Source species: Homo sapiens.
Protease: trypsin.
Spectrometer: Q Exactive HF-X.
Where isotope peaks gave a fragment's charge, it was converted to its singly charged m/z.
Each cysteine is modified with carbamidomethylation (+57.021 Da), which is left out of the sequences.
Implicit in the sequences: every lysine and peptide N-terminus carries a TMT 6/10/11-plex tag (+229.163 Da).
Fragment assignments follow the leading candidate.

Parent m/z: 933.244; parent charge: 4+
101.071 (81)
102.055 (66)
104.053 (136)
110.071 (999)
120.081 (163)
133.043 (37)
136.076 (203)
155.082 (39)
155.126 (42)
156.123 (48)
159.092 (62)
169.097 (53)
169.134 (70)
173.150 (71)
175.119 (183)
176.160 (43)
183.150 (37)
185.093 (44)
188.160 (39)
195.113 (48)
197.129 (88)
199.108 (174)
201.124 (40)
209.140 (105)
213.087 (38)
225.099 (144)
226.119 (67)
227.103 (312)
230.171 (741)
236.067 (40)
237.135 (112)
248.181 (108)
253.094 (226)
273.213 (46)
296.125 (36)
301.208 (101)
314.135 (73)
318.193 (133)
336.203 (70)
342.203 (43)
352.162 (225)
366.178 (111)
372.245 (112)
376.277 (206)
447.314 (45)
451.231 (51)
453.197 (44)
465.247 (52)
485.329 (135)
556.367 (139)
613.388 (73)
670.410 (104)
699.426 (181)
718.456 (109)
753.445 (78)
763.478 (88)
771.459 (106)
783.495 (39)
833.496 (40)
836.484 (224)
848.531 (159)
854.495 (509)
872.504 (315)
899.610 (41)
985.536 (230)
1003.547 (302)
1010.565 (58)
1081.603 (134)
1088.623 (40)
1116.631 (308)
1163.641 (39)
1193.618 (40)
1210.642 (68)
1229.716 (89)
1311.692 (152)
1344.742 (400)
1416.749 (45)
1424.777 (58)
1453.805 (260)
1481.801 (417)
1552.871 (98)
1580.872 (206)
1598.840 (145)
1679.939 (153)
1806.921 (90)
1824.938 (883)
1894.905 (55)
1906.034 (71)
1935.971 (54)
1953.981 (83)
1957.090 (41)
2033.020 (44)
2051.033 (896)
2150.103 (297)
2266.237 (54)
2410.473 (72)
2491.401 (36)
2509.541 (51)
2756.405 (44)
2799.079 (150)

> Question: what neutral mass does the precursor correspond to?
3728.947 Da. Working: subtract the proton mass 1.00728 from the m/z, then multiply by 4.

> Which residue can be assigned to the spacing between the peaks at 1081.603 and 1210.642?
The peaks are 129.039 apart, matching glutamate (E) with residue mass 129.043.

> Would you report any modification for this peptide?
No, nothing to report.

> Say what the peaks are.
175.119  y1
718.456  y3
1010.565  y5
1081.603  y6
1210.642  y7
1311.692  y8
1424.777  y9
1598.840  y11
1824.938  y13
1953.981  y14
2051.033  y15
2150.103  y16
1193.618  y18^2
301.208  b1
372.245  b2
485.329  b3
556.367  b4
613.388  b5
670.410  b6
771.459  b7
872.504  b8
1003.547  b9
1116.631  b10
1229.716  b11
1344.742  b12
1481.801  b13
1580.872  b14
1679.939  b15
1906.034  b17
1806.921  y13-18
1935.971  y14-18
2033.020  y15-18
753.445  b7-18
854.495  b8-18
985.536  b9-18
273.213  a1
1453.805  a13
1552.871  a14
169.134  internal VP-28
197.129  internal VP
199.108  internal PE-28
201.124  internal SL
209.140  internal HV-28
225.099  internal DH-28
227.103  internal PE
237.135  internal HV
253.094  internal DH
296.125  internal PES-18
314.135  internal PES
336.203  internal HVV
342.203  internal IID
352.162  internal DHV
366.178  internal IDH
451.231  internal DHVV
453.197  internal PEPE
465.247  internal IDHV
102.055  immonium E
104.053  immonium M
110.071  immonium H
136.076  immonium Y
159.092  immonium W
230.171  intact tag

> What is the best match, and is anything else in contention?
AALAGGTTMIIDHVVPEPESSLTEAYEKWR 0.99

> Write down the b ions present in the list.
b1, b2, b3, b4, b5, b6, b7, b8, b9, b10, b11, b12, b13, b14, b15 and b17.

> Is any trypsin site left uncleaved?
Yes, 1; the enzyme did not cut after K28.